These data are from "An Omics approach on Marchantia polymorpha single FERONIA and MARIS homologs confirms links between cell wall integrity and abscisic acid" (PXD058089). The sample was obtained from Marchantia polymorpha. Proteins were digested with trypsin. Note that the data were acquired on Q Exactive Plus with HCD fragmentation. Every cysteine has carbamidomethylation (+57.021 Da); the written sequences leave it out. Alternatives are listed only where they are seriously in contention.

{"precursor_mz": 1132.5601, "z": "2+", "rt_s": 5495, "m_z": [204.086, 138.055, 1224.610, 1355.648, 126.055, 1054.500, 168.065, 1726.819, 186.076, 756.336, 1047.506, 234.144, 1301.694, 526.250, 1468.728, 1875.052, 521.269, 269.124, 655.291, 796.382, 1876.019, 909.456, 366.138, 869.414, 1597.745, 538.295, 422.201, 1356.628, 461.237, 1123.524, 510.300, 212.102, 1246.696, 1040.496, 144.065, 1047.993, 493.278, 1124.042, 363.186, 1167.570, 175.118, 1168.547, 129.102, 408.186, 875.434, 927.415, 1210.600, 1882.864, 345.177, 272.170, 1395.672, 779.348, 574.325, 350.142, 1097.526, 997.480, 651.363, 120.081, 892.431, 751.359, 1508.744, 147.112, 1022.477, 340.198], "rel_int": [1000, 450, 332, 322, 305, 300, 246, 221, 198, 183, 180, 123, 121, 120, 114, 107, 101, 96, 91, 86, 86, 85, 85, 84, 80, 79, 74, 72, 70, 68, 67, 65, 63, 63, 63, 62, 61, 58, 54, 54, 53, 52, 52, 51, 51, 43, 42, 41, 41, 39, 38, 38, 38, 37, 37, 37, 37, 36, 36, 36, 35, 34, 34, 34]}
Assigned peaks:
147.112 y(1) +K
234.144 y(2) +S
363.186 y(3) +E
526.250 y(4) +Y
655.291 y(5) +E
756.336 y(6) +T
869.414 y(7) +I
997.480 y(8) +Q
1054.500 y(9) +G
1167.570 y(10) +L
1224.610 y(11) +G
1355.648 y(12) +M
1468.728 y(13) +I
1726.819 y(15) +EE
1047.506 y(19)²⁺
538.295 b(6)
796.382 b(8) +EE
909.456 b(9) +I
1040.496 b(10) +M
1097.526 b(11) +G
1210.600 b(12) +L
1395.672 b(14) +GQ
129.102 y(1)-H2O
345.177 y(3)-H2O
422.201 b(5)-NH3
521.269 b(6)-NH3
779.348 b(8)-NH3
892.431 b(9)-NH3
510.300 a(6)
1124.042 p-NH3²⁺
212.102 internal PN
269.124 internal GPN
Putative peptide: LGPNGVEEIMGLGQITEYESK [near certain, 99%]
Mods: none
Elemental formula: C98H158N24O35S
Calculated mass: 2263.1042 Da
Bonds covered: 15 of 20
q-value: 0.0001
Protein match: Malate dehydrogenase (AXG93_4905s1040, A0A176VHL4)
Order not shown by the fragments: L1-G2, P3-V6